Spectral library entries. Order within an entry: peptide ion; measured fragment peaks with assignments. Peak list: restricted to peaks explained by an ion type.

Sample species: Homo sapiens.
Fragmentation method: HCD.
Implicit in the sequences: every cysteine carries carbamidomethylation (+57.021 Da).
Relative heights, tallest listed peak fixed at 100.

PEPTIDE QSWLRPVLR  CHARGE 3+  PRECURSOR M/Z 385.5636
158.092	8	y1-NH3+
159.091	70	imm. W
169.134	9	int PV-CO
175.119	42	y1+
197.128	9	int PV
198.087	16	b2-H2O+
199.071	8	b2-NH3+
242.665	8	y4++
246.123	9	int SW-CO
270.192	10	y2-H2O+
271.176	8	y2-NH3+
274.118	7	int SW
288.202	12	y2+
320.715	45	y5++
327.178	7	b5-H2O++
377.257	100	y6++
379.560	97	parent-H2O+++
387.268	7	y3+
466.312	7	y4-H2O+
467.298	8	y4-NH3+
470.296	66	y7++
484.323	95	y4+
513.812	48	y8++
623.395	10	y5-NH3+
736.479	13	y6-NH3+
Confidence: near certain, 99%

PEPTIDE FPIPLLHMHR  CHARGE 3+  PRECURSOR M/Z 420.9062
104.053	4	imm. M
110.072	15	imm. H
120.081	100	imm. F
175.119	22	y1+
183.150	82	int PI-CO
199.181	11	int LL-CO
211.145	39	int PI
217.134	11	a2+
227.176	8	int LL
245.129	8	b2+
251.151	3	int LH
269.108	3	int HM
290.643	14	y4++
312.179	8	y2+
324.229	8	int IPL
347.185	13	y5++
371.884	3	y9+++
403.727	11	y6++
443.219	17	y3+
452.254	96	y7++
461.289	4	int PLLH
508.795	7	y8++
580.279	32	y4+
592.330	3	int PLLHM
693.363	28	y5+
729.391	3	int PLLHMH
806.446	11	y6+
903.499	29	y7+
Confidence: near certain, 99%

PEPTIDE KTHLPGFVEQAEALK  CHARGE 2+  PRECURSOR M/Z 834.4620
101.072	5	imm. Q
110.072	17	imm. H
120.081	10	imm. F
129.103	22	y1-H2O+
130.087	8	y1-NH3+
147.113	17	y1+
212.140	4	b2-H2O+
223.156	15	int HL-CO
239.114	13	int TH
251.151	37	int HL
260.198	8	y2+
331.234	7	y3+
352.199	26	int THL
367.211	9	b3+
433.209	8	int GFVE
452.299	13	a4+
462.284	14	b4-H2O+
480.294	52	b4+
531.314	5	y5+
546.294	4	y10++
604.826	4	b11++
659.375	4	y6+
669.345	5	b12++
704.865	7	b13++
719.889	7	y13++
761.407	4	b14++
770.409	4	y14++
788.413	4	y7+
1091.568	4	y10+
1188.629	100	y11+
1301.710	7	y12+
1408.720	4	b13+
Confidence: near certain, 99%